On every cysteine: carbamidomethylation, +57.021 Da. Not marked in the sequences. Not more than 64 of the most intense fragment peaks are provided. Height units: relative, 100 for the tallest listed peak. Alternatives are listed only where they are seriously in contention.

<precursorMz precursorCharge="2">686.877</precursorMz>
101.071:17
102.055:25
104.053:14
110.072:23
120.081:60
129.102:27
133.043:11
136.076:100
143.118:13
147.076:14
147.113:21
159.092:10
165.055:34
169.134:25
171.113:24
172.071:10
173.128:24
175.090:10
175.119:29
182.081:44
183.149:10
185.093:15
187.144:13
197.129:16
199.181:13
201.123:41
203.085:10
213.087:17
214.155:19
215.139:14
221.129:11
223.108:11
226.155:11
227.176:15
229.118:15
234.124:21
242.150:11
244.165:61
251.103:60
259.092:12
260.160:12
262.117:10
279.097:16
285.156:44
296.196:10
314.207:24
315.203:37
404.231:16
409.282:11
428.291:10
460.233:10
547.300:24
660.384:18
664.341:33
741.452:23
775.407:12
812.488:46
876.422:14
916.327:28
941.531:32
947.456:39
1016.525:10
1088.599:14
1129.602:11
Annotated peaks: immonium E at 102.055, immonium F at 120.081, y1-H2O at 129.102, a2 at 143.118, y1 at 147.113, b2 at 171.113, y2-H2O at 226.155, y2 at 244.165, b3 at 285.156, y3 at 315.203, y4 at 428.291, y7 at 741.452, y8 at 812.488, y9 at 941.531, y10 at 1088.599
Best hit: LGNFEAAELLAPK (prob. 99%)
Modified residues: none | Molecular formula: C63H101N15O19 | Theoretical neutral mass: 1371.7398 Da | Explained intensity: 31% | Bonds covered: 9 of 12 | Stretches of unproven order: L1-G2, A7-L9

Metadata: Species sampled: Giardia lamblia ATCC 50803. Conditions of this sample: material: trophozoite cells; medium: TYI-S-33; strain: WB-C6; genotype: parental, metronidazole sensitive. Digest: trypsin. The instrument in this experiment was Q Exactive Plus; ions were fragmented by HCD.